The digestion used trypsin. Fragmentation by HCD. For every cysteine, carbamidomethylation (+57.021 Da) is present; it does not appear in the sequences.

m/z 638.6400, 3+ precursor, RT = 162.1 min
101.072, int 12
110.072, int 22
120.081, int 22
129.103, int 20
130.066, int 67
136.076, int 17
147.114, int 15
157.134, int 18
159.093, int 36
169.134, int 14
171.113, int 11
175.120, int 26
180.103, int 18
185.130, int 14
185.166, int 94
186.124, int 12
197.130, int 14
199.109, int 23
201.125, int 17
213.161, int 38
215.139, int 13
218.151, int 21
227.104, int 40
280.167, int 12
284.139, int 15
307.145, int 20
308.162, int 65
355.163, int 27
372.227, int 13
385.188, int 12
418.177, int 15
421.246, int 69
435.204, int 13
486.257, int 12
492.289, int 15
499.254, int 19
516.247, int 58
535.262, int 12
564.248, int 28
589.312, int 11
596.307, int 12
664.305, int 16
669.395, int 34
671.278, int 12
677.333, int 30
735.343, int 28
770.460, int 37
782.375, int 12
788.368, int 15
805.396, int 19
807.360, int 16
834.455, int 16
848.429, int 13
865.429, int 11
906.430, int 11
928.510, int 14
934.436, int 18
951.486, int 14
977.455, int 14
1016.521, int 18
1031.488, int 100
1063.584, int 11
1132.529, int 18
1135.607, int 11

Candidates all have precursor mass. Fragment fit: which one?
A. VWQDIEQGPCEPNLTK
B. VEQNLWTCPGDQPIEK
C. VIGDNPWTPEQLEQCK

Answer: C
Matches (b and y ions) = 1 for A, 1 for B and 13 for C.

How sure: fairly high
Matched peaks: 101.072 (Imm-Q); 129.103 (y1-H2O); 147.114 (y1); 159.093 (Imm-W); 185.166 (a2); 213.161 (b2); 307.145 (y2); 355.163 (int. PEQ); 385.188 (int. PWT); 418.177 (y3-NH3); 435.204 (y3); 499.254 (b5); 516.247 (y8 2+); 564.248 (y4); 596.307 (b6); 677.333 (y5); 788.368 (y6-NH3); 805.396 (y6); 865.429 (b8-H2O); 934.436 (y7); 1031.488 (y8); 1132.529 (y9)